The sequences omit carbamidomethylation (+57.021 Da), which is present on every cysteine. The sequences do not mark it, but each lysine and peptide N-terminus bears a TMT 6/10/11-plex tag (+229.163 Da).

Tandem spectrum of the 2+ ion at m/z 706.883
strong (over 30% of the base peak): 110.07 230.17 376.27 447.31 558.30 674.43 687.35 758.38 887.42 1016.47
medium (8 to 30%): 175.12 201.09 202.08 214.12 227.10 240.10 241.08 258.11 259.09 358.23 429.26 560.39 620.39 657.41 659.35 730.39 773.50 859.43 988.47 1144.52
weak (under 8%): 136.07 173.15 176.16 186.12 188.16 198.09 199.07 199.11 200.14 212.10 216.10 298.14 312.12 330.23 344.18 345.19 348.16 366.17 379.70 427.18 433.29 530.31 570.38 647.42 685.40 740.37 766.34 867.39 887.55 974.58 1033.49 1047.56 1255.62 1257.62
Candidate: DYEETIGK, strong
Mods: only the fixed ones; Elemental formula: C57[13C]8H103N11[15N]2O21; Calculated mass: 1411.7601 Da
What each peak is: 136.07 -> imm. Y, 230.17 -> tag ion, 345.19 -> b1, 376.27 -> y1, 433.29 -> y2, 647.42 -> y4, 766.34 -> b4, 867.39 -> b5
Apparently also in the isolation window: QAEEAEEQSNVNLAK, 3+, precursor 706.70. Ions: 429.26 -> b2, 447.31 -> y2, 558.30 -> b3, 560.39 -> y3, 674.43 -> y4, 687.35 -> b4, 758.38 -> b5, 773.50 -> y5, 887.42 -> b6, 887.55 -> y6, 974.58 -> y7, 1016.47 -> b7, 1144.52 -> b8

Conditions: Protein cleavage by trypsin. Peptides were fragmented with HCD.